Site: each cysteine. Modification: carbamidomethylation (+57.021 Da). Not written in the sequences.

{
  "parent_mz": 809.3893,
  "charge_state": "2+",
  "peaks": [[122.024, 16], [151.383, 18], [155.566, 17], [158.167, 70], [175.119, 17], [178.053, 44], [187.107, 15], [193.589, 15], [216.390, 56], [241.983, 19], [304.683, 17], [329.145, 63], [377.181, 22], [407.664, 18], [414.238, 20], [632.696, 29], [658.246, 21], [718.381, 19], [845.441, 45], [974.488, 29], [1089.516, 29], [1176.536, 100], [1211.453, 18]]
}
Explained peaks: 1176.54 -> y11 | 329.15 -> b3 | 845.44 -> y8 | 1089.52 -> y10 | 974.49 -> y9 | 377.18 -> y3 | 175.12 -> y1 | 187.11 -> a2
Putative IDs:
1) VDNLSDEGALNISDR (very strong)
Modifications: none
Precursor error: -0.1 ppm
Intensity explained: 45%
Bond coverage: 7 of 14
Source protein: Protein transport protein Sec24A (SEC24A, O95486)
Position in protein: 949-963

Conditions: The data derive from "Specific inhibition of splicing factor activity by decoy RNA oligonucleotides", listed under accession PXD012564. Organism(s): Homo sapiens. Sample details: strain: HEK293; material: nuclear extract; extract: biotinylated RNA oligonucleotide pull-down. Peptides were generated by digestion with trypsin. Recorded on Q Exactive. Peaks come from MaxQuant's processed lists, in which most multiply charged fragments are given as 1+.